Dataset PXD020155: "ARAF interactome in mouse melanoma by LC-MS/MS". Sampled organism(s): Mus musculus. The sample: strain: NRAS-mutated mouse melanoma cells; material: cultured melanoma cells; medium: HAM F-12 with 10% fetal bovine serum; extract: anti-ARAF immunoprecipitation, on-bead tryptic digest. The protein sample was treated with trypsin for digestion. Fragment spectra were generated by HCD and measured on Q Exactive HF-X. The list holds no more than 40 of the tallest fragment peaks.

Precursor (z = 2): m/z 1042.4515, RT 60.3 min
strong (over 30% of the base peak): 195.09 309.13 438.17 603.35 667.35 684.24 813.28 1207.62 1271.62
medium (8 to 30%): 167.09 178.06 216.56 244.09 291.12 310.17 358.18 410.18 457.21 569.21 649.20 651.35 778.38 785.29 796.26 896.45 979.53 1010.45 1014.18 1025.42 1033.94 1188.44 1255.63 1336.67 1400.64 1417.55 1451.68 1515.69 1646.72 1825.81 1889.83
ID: GHNEMDEPMFTQPLM[+15.9949]YK
Probability correct: 99%
Mods: oxidation on M15; Formula: C90H134N22O29S3; Calculated monoisotopic mass: 2082.8849 Da; Matched intensity: 85%; Cleavages seen: 10 of 16; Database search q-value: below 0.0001
Annotated peaks:
mz,ion
167.09,a2
195.09,b2
244.09,int. NE
291.12,b3-H2O
309.13,b3
310.17,y2
358.18,int. PLM[+15.9949]
410.18,a4
438.17,b4
457.21,y3
569.21,b5
603.35,y5-CH4SO
667.35,y5
684.24,b6
778.38,y6-NH3
785.29,a7
796.26,b7-NH3
813.28,b7
896.45,y7
1010.45,prec-CH4SO²⁺
1033.94,prec-NH3²⁺
1188.44,b10
1207.62,y10-CH4SO
1271.62,y10
1336.67,y11-CH4SO
1417.55,b12
1451.68,y12-CH4SO
1515.69,y12
1646.72,y13
1825.81,y15-CH4SO